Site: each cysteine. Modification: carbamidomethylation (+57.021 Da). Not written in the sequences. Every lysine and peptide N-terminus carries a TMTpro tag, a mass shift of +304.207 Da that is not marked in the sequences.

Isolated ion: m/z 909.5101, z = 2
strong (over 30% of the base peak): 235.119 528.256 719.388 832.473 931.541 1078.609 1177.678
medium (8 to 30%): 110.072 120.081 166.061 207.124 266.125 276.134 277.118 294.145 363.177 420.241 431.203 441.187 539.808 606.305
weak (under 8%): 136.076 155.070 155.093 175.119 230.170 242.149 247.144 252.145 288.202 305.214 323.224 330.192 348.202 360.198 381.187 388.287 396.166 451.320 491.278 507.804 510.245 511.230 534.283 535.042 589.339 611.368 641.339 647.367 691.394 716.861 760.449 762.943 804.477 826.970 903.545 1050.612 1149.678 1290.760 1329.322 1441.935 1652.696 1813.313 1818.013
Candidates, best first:
#1 DADLLVFVIPHQF (confidence 0.99)
Modified residues: only the fixed ones
Chemical formula: C81[13C]7H133N17[15N]2O22
Calculated monoisotopic mass: 1817.0048 Da
Precursor mass error: +0.5 ppm
Cleavages seen: 12 of 12
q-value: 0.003
Protein's organism: Python bivittatus
Precursor neutral mass: 1817.006 Da
Specificity: one end was not made by the enzyme
Ion assignments: 832.47 -> b5 | 931.54 -> b6 | 235.12 -> PH internal | 1078.61 -> b7 | 719.39 -> b4 | 528.26 -> y4 | 1177.68 -> b8 | 606.31 -> b3 | 431.20 -> y3 | 120.08 -> F immonium | 363.18 -> PHQ internal | 276.13 -> y2-H2O | 294.15 -> y2 | 207.12 -> PH-CO internal | 110.07 -> H immonium | 266.13 -> HQ internal | 420.24 -> b1 | 277.12 -> y2-NH3 | 1290.76 -> b9 | 511.23 -> y4-NH3 | 1050.61 -> a7 | 1149.68 -> a8 | 1818.01 -> parent | 510.25 -> y4-H2O | 804.48 -> a5 | 247.14 -> VF internal | 641.34 -> y5 | 491.28 -> b2 | 691.39 -> a4 | 762.94 -> b11++ | 903.55 -> a6 | 826.97 -> b12++ | 305.21 -> intact tag | 348.20 -> IPH internal

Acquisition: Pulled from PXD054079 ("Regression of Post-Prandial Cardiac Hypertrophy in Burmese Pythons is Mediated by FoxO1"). Material from Python bivittatus was analysed. Digestion protease: trypsin. Instrument | Q Exactive HF-X. Fragments with a clear isotope pattern were recalculated as singly charged ions.